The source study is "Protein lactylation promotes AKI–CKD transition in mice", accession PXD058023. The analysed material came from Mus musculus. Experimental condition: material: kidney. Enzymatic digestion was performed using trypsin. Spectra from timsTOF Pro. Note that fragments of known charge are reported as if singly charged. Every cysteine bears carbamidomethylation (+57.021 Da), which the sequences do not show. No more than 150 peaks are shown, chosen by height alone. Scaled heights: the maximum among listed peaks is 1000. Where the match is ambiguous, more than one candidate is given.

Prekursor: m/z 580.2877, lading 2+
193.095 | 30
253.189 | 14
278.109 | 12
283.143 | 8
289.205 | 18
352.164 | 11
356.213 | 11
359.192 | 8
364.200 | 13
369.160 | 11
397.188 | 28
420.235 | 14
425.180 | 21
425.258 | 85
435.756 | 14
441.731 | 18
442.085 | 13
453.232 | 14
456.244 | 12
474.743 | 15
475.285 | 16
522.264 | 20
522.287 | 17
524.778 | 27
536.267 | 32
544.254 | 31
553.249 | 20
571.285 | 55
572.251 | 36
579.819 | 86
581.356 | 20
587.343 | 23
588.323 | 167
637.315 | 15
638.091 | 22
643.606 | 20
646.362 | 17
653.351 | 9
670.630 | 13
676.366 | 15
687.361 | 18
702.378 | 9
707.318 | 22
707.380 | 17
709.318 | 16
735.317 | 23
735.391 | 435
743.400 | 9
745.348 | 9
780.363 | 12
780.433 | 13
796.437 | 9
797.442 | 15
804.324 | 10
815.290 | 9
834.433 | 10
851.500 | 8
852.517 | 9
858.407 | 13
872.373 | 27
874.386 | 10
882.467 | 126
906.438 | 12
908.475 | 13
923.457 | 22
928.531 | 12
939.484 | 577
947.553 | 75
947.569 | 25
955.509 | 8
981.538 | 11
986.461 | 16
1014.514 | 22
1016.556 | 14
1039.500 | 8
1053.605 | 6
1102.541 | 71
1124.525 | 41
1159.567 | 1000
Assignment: GYGFFYHIR, 99%
Molecular formula: C58H74N14O12; Calculated mass: 1158.5611 Da; Matched intensity: 73%; Backbone bonds with an ion: 7 of 8; Protein: Peroxisomal carnitine O-octanoyltransferase (Crot, Q9DC50); Species: Mus musculus; Precursor neutral mass: 1158.561 Da; Cleavage: one end was not made by the enzyme
Labelled peaks: y3 425.258; y4 588.323; y5 735.391; y6 882.467; y6^2+ 441.731; y7 939.484; y8 1102.541; b3 278.109; b4 425.180; b5 572.251; b6 735.317; b7 872.373; a2 193.095; a4 397.188; a5 544.254; a6 707.318; precursor-18^2+ 571.285; precursor 1159.567; internal GFF 352.164